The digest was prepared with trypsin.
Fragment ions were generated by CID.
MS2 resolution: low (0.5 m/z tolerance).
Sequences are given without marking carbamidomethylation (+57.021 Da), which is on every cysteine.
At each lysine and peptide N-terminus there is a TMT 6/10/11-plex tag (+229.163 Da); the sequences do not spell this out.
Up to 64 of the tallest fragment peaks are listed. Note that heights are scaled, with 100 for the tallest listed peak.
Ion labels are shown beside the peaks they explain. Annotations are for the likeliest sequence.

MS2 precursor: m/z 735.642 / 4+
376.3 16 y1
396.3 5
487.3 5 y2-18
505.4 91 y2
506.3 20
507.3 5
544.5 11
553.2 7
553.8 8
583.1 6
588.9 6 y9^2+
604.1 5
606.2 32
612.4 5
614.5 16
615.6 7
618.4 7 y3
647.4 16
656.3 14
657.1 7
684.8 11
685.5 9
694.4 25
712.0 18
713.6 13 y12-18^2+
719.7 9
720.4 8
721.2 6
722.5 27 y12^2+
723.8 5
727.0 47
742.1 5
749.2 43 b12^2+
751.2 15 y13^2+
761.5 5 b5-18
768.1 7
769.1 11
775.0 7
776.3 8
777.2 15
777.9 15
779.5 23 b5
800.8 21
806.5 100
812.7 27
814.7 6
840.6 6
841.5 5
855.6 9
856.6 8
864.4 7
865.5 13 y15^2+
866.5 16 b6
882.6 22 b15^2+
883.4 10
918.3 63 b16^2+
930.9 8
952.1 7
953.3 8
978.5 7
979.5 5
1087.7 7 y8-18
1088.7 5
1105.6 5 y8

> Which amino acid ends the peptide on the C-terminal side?
Lysine, written K.

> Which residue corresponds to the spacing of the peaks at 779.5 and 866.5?
The gap is 87.0, which matches serine (S), residue mass 87.0.

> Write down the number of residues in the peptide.
A total of 24 residues.

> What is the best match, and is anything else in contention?
YLSSVSSQETQGGPLAPMTGTIEK (confident)

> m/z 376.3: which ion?
m/z 376.3 represents y1, namely the last residue (K), charge 1+.

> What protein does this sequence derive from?
Methylcrotonoyl-CoA carboxylase subunit alpha, mitochondrial (MCCC1, Q96RQ3), residues 636 to 659.

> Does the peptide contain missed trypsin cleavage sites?
None.